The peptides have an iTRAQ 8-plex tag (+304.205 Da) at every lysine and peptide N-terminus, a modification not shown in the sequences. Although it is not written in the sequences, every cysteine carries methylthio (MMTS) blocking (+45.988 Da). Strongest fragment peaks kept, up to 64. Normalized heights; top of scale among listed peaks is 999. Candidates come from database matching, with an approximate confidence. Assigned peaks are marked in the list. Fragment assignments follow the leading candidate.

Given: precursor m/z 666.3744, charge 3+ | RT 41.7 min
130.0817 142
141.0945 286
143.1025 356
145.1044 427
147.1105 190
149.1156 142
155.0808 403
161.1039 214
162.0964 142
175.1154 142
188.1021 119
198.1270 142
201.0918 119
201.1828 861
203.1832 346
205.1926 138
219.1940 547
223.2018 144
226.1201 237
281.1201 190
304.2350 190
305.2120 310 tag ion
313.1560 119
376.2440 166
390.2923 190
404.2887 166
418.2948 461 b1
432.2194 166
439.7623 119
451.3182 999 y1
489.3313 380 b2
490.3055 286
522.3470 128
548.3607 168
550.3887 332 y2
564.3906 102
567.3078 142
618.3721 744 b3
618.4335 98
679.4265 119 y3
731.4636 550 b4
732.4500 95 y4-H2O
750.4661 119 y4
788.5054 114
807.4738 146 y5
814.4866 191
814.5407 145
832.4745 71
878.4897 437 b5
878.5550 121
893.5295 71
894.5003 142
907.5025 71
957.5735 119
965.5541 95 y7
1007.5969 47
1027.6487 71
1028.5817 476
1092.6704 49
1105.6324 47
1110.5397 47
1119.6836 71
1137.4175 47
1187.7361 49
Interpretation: IAELM(ox)PGASGAEVK
Probability correct: 0.99
PTMs: oxidation on M5; Calculated monoisotopic mass: 1996.1124 Da; Precursor mass error: -5.5 ppm; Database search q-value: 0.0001; Protein match: 26S proteasome regulatory subunit 8 (PSMC5, P62195); Protein positions: 347-360; Protein's organism: Homo sapiens; Neutral mass: 1996.101 Da

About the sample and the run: In terms of species, the sample is from Homo sapiens. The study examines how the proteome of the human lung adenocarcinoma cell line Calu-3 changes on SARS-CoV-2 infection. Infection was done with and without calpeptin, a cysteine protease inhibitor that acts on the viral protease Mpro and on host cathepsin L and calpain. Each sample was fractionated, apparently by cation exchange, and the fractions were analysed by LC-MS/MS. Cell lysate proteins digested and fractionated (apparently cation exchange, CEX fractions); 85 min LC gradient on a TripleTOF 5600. Conditions of this sample: strain: Calu-3; material: cells. Enzyme used for proteolysis: trypsin. Spectrometer: TripleTOF 5600.